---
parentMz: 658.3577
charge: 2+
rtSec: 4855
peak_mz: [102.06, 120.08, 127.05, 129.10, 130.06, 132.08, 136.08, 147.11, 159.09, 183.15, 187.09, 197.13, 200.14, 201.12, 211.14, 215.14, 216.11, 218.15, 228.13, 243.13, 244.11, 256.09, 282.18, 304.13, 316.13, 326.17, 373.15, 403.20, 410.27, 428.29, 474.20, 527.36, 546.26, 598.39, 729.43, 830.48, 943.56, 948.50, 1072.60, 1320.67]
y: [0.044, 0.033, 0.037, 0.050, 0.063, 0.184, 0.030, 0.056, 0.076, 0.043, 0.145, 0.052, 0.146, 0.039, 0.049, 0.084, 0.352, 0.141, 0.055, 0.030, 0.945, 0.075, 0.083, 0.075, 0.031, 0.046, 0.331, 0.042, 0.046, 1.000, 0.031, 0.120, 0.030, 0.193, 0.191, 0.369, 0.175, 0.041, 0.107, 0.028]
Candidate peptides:
  GWEITMAVPLAK 0.99
Theoretical neutral mass: 1314.7006 Da
Error: +0.2 ppm
Bond coverage: 9 of 11
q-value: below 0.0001
Species: Nasonia vitripennis
Residues the ladder does not order: G1-W2, P9-L10
Matched peaks:
m/z 102.06: imm(E)
m/z 129.10: y1-18
m/z 147.11: y1
m/z 159.09: imm(W)
m/z 183.15: internal PL-28
m/z 197.13: internal VP
m/z 200.14: y2-18
m/z 201.12: y2-17
m/z 211.14: internal PL
m/z 215.14: internal IT
m/z 216.11: a2
m/z 218.15: y2
m/z 243.13: internal EI
m/z 244.11: b2
m/z 282.18: internal PLA
m/z 304.13: internal TMA
m/z 316.13: internal WE
m/z 373.15: b3
m/z 403.20: internal TMAV
m/z 410.27: y4-18
m/z 428.29: y4
m/z 527.36: y5
m/z 598.39: y6
m/z 729.43: y7
m/z 830.48: y8
m/z 943.56: y9
m/z 1072.60: y10

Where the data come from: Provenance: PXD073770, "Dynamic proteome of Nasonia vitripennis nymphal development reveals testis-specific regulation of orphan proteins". Taxonomy: Nasonia vitripennis. Protein digestion was performed with trypsin. The measurements were made on Q Exactive HF.